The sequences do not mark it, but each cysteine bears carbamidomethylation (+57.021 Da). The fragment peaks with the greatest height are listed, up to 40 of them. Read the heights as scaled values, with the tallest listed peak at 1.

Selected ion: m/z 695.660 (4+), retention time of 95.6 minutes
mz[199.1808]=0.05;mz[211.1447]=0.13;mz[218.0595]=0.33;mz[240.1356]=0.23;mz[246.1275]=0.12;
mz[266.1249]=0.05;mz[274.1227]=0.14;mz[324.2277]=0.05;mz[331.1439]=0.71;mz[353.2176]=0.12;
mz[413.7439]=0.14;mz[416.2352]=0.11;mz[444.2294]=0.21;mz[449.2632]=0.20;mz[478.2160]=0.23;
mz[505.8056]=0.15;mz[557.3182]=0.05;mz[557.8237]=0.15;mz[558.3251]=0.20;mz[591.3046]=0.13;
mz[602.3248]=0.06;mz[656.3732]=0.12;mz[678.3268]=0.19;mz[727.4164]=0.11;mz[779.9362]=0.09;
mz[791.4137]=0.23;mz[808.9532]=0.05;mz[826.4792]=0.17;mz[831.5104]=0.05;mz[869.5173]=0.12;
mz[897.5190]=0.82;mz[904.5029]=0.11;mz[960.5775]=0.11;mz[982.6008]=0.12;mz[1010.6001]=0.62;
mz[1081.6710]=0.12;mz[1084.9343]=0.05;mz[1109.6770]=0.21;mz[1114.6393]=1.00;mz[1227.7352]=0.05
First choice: GLSRLEVAALVLGCLIPLILSIGHQH
Confidence in the match: 90%
Modifications: only the fixed ones
Molecular formula: C126H215N35O33S
Bonds covered: 12 of 25
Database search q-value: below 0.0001
From protein: Zinc transporter ZIP9 (Slc39a9, Q8BFU1)
Position in protein: 283-308
Protein's organism: Mus musculus
Measured neutral mass: 2778.611 Da
Explained peaks: y(4) (478.2160), y(5) (591.3046), y(6) (678.3268), y(7) (791.4137), y(8) (904.5029), y(10) (1114.6393), y(10)(2+) (557.8237), y(11) (1227.7352), b(6) (656.3732), b(8) (826.4792), b(8)(2+) (413.7439), b(9) (897.5190), b(9)(2+) (449.2632), b(10) (1010.6001), b(10)(2+) (505.8056), b(11) (1109.6770), y(2)-18 (266.1249), b(3)-18 (240.1356), a(9) (869.5173), a(10) (982.6008), a(11) (1081.6710), internal IP (211.1447), internal GC (218.0595), internal CL-28 (246.1275), internal CL (274.1227), internal LIP (324.2277), internal LGC (331.1439), internal LGCL (444.2294), y(10)(2+) isotope (558.3251)

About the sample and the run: The origin of the sample is Mus musculus. EVs isolated from conditioned media of GAN-KP cells; proteins analysed by LC-MS/MS on a Q Exactive and searched against SwissProt Mus musculus. Recorded for this sample: strain: GAN-KP gastric cancer cells; material: extracellular vesicles from conditioned medium. The enzyme used for digestion was trypsin. Which instrument? Q Exactive.